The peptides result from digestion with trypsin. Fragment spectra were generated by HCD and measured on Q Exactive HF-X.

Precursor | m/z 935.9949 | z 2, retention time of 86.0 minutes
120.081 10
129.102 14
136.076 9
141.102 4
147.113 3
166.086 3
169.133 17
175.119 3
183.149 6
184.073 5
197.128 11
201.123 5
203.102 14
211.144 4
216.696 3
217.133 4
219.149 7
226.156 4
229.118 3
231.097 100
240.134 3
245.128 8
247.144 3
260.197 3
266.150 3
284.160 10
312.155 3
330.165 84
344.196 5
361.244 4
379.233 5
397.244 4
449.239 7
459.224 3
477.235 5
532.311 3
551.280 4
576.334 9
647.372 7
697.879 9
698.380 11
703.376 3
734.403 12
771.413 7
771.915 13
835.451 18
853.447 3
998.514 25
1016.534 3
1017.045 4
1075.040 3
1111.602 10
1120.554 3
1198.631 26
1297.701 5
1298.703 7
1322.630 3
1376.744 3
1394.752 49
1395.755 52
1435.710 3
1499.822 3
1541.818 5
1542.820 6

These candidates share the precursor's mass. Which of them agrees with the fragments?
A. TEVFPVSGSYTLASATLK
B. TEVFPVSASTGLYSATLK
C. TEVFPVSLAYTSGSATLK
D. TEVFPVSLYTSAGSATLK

D - TEVFPVSLYTSAGSATLK. Counting the matched b and y ions gives 13 for A, 13 for B, 15 for C and 18 for D.

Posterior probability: 99%
Ions assigned:
y1: 147.113
y2: 260.197
y3: 361.244
y6: 576.334
y7: 647.372
y8: 734.403
y9: 835.451
y10: 998.514
y11: 1111.602
y12: 1198.631
y13: 1297.701
y14: 1394.752
y14^2+: 697.879
y15: 1541.818
y15^2+: 771.413
b2: 231.097
b3: 330.165
b4: 477.235
y1-18: 129.102
y14-18: 1376.744
b3-18: 312.155
b4-18: 459.224
a2: 203.102
a4: 449.239
PV-28 internal: 169.133
PV internal: 197.128
SL internal: 201.123
FP-28 internal: 217.133
VF-28 internal: 219.149
EV internal: 229.118
FP internal: 245.128
VF internal: 247.144
PVS-18 internal: 266.150
PVS internal: 284.160
VFP internal: 344.196
PVSL internal: 397.244
Imm-F: 120.081
Imm-Y: 136.076
y14^2+ isotope: 698.380
y13 isotope: 1298.703
y14 isotope: 1395.755
y15 isotope: 1542.820